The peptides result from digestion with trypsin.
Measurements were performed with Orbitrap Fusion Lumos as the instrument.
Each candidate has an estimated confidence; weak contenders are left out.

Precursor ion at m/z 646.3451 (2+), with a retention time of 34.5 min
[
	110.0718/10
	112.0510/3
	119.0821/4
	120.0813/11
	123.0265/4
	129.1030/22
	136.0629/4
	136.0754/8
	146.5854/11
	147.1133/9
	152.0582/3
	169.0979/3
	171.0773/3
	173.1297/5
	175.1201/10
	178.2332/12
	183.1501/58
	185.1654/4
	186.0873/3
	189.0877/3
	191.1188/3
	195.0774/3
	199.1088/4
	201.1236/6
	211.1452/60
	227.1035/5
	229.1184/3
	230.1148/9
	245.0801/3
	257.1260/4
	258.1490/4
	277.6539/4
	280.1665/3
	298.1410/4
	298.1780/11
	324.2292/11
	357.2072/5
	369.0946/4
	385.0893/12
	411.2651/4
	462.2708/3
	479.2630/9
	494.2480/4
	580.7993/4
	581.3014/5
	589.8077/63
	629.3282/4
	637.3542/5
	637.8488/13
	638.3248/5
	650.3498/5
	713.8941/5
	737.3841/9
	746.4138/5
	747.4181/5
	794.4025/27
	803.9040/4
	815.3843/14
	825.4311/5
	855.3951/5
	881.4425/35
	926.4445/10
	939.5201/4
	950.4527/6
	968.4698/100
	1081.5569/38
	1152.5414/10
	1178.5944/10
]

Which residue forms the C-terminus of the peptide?
Leucine or isoleucine (L/I).

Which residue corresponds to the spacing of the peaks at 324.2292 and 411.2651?
Gap of 87.0359 observed, consistent with residue mass 87.0320 for serine (S).

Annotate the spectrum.
* 462.2708 = y(4)
* 650.3498 = y(6)
* 737.3841 = y(7)
* 794.4025 = y(8)
* 881.4425 = y(9)
* 968.4698 = y(10)
* 1081.5569 = y(11)
* 1178.5944 = y(12)
* 589.8077 = y(12)²⁺
* 211.1452 = b(2)
* 324.2292 = b(3)
* 411.2651 = b(4)
* 580.7993 = b(12)²⁺
* 950.4527 = y(10)-H2O
* 581.3014 = y(12)-NH3²⁺
* 183.1501 = a(2)
* 637.3542 = prec-H2O²⁺
* 171.0773 = ST-H2O internal
* 173.1297 = IS-CO internal
* 189.0877 = ST internal
* 201.1236 = IS internal
* 280.1665 = PIS-H2O internal
* 298.1780 = PIS internal

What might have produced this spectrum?
LPISSGSTSSSRI (prob. 99%)

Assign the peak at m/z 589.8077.
mz=589.8077; ion=y(12)²⁺; description=the last 12 residues (PISSGSTSSSRI), charge 2+

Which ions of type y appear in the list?
y4, y6, y7, y8, y9, y10, y11 and y12.